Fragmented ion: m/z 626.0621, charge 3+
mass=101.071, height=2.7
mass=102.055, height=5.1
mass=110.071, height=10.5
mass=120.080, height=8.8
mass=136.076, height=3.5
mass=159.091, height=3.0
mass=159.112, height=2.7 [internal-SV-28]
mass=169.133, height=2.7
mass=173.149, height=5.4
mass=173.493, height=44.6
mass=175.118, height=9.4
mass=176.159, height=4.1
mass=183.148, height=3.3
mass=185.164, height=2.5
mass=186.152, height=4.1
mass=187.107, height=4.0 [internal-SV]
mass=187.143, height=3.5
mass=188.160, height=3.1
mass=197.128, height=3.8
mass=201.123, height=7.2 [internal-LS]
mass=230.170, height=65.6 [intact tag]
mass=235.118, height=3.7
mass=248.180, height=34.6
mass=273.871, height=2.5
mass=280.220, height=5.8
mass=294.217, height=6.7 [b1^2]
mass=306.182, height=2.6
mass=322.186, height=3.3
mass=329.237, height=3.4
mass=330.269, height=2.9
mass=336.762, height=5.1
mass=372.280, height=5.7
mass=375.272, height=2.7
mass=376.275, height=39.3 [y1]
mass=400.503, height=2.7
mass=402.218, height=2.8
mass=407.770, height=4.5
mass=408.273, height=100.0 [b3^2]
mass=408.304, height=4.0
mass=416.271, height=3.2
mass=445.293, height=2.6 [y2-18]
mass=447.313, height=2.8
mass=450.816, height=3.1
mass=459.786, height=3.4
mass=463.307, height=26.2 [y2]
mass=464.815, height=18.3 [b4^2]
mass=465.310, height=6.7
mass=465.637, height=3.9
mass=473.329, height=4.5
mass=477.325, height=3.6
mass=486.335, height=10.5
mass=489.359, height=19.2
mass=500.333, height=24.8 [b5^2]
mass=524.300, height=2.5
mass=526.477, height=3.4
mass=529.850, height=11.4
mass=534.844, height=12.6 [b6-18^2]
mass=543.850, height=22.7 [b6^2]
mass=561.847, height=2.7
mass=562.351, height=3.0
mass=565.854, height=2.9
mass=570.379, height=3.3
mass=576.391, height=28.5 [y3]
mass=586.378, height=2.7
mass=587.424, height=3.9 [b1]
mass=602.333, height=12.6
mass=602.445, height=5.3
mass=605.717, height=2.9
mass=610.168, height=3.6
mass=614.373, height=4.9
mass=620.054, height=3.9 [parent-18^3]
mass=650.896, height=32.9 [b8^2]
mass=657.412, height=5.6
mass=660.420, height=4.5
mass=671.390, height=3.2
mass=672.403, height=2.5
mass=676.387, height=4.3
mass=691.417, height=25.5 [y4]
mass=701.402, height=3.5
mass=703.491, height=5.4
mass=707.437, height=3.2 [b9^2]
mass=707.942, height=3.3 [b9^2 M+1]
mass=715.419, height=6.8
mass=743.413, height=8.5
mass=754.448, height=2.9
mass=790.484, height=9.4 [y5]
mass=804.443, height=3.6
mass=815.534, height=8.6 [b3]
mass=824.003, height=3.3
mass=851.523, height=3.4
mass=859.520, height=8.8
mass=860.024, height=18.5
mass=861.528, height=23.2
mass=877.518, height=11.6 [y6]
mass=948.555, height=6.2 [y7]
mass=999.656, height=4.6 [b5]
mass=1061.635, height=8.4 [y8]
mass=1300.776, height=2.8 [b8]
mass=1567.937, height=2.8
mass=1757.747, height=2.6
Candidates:
1. (+229.16)-K(+229.16)LDLASVDLSK(+229.16) | 0.99
Modified residues: a TMT 6/10/11-plex tag on the N-terminus, a TMT 6/10/11-plex tag on K1 and a TMT 6/10/11-plex tag on K11
Error: -0.3 ppm
Backbone bonds with an ion: 9 of 10
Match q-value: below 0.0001
From protein: Cerebral dopamine neurotrophic factor (CDNF, A0A977SQJ4)
Organism: Sus scrofa
Order taken from the database: L2-D3

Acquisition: Species sampled: Sus scrofa domesticus. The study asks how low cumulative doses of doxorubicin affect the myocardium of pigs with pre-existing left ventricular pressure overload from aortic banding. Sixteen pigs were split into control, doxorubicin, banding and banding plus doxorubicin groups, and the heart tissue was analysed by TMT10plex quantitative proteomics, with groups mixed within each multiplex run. The sample: strain: Large White; material: myocardial tissue. Proteolysis was carried out with trypsin. Precursors were fragmented using HCD; instrument: Orbitrap Fusion.